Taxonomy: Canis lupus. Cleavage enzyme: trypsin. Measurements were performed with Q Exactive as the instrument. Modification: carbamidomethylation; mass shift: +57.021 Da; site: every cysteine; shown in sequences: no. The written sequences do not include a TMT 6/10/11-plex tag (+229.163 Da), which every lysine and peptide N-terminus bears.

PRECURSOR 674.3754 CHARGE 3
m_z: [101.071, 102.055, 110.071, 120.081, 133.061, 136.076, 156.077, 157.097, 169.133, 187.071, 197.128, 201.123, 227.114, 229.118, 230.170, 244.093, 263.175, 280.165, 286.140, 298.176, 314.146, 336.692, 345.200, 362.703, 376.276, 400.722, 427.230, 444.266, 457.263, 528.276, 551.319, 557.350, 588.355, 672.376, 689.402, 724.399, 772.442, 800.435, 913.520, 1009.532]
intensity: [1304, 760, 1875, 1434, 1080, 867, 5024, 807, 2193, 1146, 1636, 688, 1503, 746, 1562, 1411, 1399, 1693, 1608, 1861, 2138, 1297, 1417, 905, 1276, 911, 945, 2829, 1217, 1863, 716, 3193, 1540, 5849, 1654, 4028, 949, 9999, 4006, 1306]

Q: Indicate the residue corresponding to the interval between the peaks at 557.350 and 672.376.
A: Delta = 115.026; match: aspartate (D) (residue mass 115.027).

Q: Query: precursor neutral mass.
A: Subtract 1.00728 from the m/z and multiply the result by 3: 2020.104 Da.

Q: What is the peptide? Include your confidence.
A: DVLDQLVGEVPVTLSAH
Match confidence: firm, 99%
Close rivals: -

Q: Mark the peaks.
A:
immonium Q 101.071
immonium E 102.055
immonium H 110.071
y1 156.077
internal VG 157.097
internal VP-CO 169.133
internal GE 187.071
internal VP 197.128
internal VT 201.123
y2 227.114
internal LD 229.118
intact tag 230.170
internal DQ 244.093
internal PVT-H2O 280.165
internal VGE 286.140
internal PVT 298.176
y3 314.146
b1 345.200
y7++ 362.703
y4 427.230
b2 444.266
y5 528.276
b3 557.350
b4 672.376
y7 724.399
a5 772.442
b5 800.435
b6 913.520
y10 1009.532

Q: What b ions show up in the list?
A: b1, b2, b3, b4, b5 and b6.

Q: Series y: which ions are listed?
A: y1, y2, y3, y4, y5, y7 and y10.